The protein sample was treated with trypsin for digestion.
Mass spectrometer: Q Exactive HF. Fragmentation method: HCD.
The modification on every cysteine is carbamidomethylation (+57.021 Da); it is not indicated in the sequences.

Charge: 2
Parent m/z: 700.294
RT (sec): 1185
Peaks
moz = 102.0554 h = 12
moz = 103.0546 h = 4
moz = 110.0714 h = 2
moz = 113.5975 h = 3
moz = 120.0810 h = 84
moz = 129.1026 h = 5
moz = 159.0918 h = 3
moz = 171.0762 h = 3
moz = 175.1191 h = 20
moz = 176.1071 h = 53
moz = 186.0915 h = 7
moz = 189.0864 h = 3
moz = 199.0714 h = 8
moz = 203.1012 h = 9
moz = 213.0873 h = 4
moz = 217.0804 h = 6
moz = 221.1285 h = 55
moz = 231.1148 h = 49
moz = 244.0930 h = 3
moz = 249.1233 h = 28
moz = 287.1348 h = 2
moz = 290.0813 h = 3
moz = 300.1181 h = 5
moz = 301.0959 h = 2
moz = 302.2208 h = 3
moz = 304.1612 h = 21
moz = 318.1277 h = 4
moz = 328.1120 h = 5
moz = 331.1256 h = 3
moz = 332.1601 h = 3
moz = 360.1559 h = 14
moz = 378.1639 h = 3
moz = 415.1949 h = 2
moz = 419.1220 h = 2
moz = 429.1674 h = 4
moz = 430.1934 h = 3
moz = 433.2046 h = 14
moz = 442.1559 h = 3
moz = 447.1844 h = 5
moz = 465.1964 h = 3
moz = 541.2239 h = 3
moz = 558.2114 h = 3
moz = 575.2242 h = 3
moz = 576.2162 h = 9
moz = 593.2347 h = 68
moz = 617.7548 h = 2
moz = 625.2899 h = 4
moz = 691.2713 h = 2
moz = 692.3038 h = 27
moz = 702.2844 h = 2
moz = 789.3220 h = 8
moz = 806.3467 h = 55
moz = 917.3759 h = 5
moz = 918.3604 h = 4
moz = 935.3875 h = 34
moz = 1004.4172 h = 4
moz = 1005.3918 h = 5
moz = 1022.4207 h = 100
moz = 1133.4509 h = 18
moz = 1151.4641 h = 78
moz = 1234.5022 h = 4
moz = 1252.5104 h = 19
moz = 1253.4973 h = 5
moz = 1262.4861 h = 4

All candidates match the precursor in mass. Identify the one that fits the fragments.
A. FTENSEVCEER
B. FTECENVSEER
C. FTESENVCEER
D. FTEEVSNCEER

Choice C, FTESENVCEER. How many b and y ions match? 10 for A, 8 for B, 13 for C and 10 for D.

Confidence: 99%
Matched peaks: imm E = 102.0554, imm F = 120.0810, y(1) = 175.1191, internal ES-CO = 189.0864, internal ES-H2O = 199.0714, internal ES = 217.0804, a(2) = 221.1285, b(2)-H2O = 231.1148, internal EN = 244.0930, b(2) = 249.1233, y(2)-NH3 = 287.1348, internal CE = 290.0813, internal TES-H2O = 300.1181, y(2) = 304.1612, internal TES = 318.1277, internal SEN = 331.1256, b(3)-H2O = 360.1559, b(3) = 378.1639, y(3)-H2O = 415.1949, internal CEE = 419.1220, internal SENV = 430.1934, y(3) = 433.2046, b(4)-H2O = 447.1844, b(4) = 465.1964, y(4)-H2O = 575.2242, y(4) = 593.2347, y(10)-H2O^2 = 617.7548, y(5) = 692.3038, y(6)-NH3 = 789.3220, y(6) = 806.3467, y(7)-H2O = 917.3759, y(7)-NH3 = 918.3604, y(7) = 935.3875, y(8)-H2O = 1004.4172, y(8)-NH3 = 1005.3918, y(8) = 1022.4207, y(9)-H2O = 1133.4509, y(9) = 1151.4641, y(10)-H2O = 1234.5022, y(10) = 1252.5104